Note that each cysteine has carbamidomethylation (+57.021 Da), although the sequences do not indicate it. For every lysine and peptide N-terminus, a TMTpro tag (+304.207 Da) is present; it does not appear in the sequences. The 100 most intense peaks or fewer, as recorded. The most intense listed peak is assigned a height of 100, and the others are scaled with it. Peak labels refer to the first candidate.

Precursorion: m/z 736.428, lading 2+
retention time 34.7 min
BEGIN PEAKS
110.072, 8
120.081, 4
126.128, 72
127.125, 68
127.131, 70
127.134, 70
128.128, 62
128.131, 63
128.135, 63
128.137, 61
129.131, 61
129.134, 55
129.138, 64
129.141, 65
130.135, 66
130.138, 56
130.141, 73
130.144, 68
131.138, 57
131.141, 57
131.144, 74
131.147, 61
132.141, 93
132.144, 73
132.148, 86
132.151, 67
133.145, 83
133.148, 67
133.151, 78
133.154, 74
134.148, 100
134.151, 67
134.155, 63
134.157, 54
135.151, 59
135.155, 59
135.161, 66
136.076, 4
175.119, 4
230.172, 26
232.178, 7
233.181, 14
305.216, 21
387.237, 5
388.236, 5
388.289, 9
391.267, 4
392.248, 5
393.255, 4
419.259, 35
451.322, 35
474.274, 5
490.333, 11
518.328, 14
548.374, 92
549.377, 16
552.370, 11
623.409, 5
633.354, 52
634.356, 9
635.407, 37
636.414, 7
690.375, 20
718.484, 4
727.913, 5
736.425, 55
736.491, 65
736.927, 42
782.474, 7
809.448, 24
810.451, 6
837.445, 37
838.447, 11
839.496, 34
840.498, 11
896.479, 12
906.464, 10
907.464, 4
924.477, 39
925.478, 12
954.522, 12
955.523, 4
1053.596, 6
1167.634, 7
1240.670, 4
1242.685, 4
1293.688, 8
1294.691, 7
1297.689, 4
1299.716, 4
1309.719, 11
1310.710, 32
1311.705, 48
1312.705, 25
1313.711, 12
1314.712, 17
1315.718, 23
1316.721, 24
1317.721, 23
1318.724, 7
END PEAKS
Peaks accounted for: 451.322 y1; 548.374 y2; 635.407 y3; 782.474 y4; 839.496 y5; 954.522 y6; 1053.596 y7; 419.259 b1; 518.328 b2; 633.354 b3; 690.375 b4; 837.445 b5; 924.477 b6; 906.464 b6-H2O; 391.267 a1; 490.333 a2; 809.448 a5; 896.479 a6; 727.913 precursor-NH3^2; 736.425 precursor^2; 120.081 imm(F); 305.216 tag ion; 126.128 reporter ion; 127.125 reporter ion; 127.131 reporter ion; 127.134 reporter ion; 128.128 reporter ion; 128.131 reporter ion; 128.135 reporter ion; 128.137 reporter ion; 129.131 reporter ion; 129.134 reporter ion; 129.138 reporter ion; 129.141 reporter ion; 130.135 reporter ion; 130.138 reporter ion; 130.141 reporter ion; 130.144 reporter ion; 131.138 reporter ion; 131.141 reporter ion; 131.144 reporter ion; 131.147 reporter ion; 132.141 reporter ion; 132.144 reporter ion; 132.148 reporter ion; 132.151 reporter ion; 133.145 reporter ion; 133.148 reporter ion; 133.151 reporter ion; 133.154 reporter ion; 134.148 reporter ion; 134.151 reporter ion; 134.155 reporter ion; 134.157 reporter ion; 135.151 reporter ion; 135.155 reporter ion; 135.161 reporter ion; 549.377 y2 M+1; 634.356 b3 M+1; 636.414 y3 M+1; 736.927 precursor^2 M+1; 810.451 a5 M+1; 838.447 b5 M+1; 840.498 y5 M+1; 907.464 b6-H2O M+1; 925.478 b6 M+1; 955.523 y6 M+1
Top candidate: NVDGFSPK (prob. 0.99)
PTMs: only the fixed ones
Elemental formula: C54[13C]14H108N12[15N]4O19
Monoisotopic mass: 1470.8328 Da
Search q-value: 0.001
Precursor neutral mass: 1470.841 Da

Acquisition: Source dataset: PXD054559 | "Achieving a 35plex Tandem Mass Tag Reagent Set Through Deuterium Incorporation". Sample organism: Homo sapiens. Experimental condition: material: cells. Digestion enzyme: trypsin. The method of fragmentation was HCD.